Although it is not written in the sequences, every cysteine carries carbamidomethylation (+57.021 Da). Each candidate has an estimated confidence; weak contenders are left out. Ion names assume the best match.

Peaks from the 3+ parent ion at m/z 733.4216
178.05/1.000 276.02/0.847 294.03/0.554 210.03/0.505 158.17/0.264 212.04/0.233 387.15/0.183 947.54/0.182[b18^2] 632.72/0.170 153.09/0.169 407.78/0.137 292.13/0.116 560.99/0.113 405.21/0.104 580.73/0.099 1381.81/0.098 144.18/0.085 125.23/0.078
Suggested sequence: LSSSLTVQQKIKSATIHAASK - 0.60
Measured neutral mass: 2197.243 Da

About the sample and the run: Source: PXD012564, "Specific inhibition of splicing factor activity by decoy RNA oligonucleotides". The sample is from Homo sapiens. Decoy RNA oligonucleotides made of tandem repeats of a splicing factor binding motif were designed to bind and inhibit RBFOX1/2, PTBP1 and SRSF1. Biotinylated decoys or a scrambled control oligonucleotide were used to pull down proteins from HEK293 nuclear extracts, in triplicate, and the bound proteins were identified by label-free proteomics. Proteins were proteolysed with trypsin. Measurements were performed with Q Exactive as the instrument. Fragment m/z values are singly charged equivalents where a charge could be assigned, and as recorded otherwise.